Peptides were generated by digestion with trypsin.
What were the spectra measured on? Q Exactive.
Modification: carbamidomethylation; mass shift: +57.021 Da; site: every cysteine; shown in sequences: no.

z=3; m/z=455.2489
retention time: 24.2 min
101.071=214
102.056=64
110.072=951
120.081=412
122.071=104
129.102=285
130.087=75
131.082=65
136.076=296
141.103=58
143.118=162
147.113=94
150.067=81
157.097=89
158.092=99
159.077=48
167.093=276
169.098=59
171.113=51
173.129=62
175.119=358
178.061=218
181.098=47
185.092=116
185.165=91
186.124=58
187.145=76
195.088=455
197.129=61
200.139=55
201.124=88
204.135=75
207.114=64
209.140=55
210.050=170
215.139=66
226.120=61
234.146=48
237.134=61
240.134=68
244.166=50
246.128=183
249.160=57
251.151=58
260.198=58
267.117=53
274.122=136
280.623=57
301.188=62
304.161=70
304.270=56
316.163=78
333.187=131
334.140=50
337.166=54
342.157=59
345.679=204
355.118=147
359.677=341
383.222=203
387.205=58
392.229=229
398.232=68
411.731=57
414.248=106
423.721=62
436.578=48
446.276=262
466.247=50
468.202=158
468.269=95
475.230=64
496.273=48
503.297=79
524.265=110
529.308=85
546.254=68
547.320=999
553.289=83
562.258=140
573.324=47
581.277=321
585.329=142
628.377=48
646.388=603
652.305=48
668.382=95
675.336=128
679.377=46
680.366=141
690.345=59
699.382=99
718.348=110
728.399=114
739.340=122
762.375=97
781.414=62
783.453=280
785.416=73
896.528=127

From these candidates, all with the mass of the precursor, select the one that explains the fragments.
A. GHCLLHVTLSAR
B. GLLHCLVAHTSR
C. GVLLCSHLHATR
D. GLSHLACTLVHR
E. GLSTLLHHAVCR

It is A, GHCLLHVTLSAR. How many b and y ions does each candidate match? 16 for A, 5 for B, 2 for C, 3 for D and 2 for E.

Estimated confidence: 0.99
What each peak is:
- 175.119: y1
- 333.187: y3
- 446.276: y4
- 547.320: y5
- 646.388: y6
- 783.453: y7
- 392.229: y7++
- 896.528: y8
- 585.329: y10++
- 195.088: b2
- 355.118: b3
- 178.061: b3++
- 468.202: b4
- 581.277: b5
- 718.348: b6
- 359.677: b6++
- 158.092: y1-NH3
- 316.163: y3-NH3
- 529.308: y5-H2O
- 628.377: y6-H2O
- 383.222: y7-H2O++
- 167.093: a2
- 553.289: a5
- 131.082: SA-CO internal
- 159.077: SA internal
- 173.129: VT-CO internal
- 187.145: TL-CO internal
- 197.129: TL-H2O internal
- 201.124: VT internal
- 209.140: HV-CO internal
- 215.139: TL internal
- 237.134: HV internal
- 246.128: CL-CO internal
- 251.151: LH internal
- 274.122: CL internal
- 387.205: CLL internal
- 524.265: HCLL internal
- 110.072: H immonium